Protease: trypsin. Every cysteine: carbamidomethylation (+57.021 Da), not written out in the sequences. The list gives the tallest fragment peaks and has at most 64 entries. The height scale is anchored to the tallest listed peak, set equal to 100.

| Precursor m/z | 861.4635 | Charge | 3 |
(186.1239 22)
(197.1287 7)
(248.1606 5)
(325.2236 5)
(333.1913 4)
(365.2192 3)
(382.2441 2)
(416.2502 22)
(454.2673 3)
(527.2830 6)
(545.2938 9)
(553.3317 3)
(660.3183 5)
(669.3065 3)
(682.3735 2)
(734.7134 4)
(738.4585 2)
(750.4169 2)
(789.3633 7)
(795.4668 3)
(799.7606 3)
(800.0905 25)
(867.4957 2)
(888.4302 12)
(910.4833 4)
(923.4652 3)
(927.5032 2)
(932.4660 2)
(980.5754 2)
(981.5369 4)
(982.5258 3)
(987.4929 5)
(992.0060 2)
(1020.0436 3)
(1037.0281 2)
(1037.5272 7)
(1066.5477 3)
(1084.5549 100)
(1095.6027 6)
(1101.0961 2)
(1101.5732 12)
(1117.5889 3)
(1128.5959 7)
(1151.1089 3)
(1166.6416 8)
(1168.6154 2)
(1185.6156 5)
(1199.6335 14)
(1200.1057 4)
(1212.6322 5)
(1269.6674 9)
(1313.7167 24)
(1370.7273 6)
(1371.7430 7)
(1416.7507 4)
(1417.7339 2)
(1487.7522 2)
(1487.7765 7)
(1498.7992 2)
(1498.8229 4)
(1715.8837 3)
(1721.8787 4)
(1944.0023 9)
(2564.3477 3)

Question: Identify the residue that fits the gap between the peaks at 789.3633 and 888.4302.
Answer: Delta = 99.0669; match: valine (V) (residue mass 99.0684).

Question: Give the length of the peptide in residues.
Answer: Residue count: 24.

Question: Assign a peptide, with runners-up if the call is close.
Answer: GKPVKEVELDAFGKPVVEDEPATK
Estimated confidence: confident, 99%

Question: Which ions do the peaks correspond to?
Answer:
186.1239: b2
197.1287: internal PV
248.1606: y2
325.2236: internal KPV
333.1913: internal FGK
365.2192: b4-NH3
382.2441: b4
416.2502: y4
454.2673: internal PVKE
527.2830: y5-H2O
545.2938: y5
553.3317: internal PVKEV
660.3183: y6
669.3065: internal PVVEDE
682.3735: internal PVKEVE
738.4585: b7
789.3633: y7
799.7606: y22+++
867.4957: b8
888.4302: y8
980.5754: b9
987.4929: y9
1037.0281: y19++
1066.5477: y10-H2O
1084.5549: y10
1095.6027: b10
1166.6416: b11
1212.6322: y11
1269.6674: y12
1313.7167: b12
1370.7273: b13
1416.7507: y13
1487.7765: y14
1498.8229: b14
1715.8837: y16
1944.0023: y18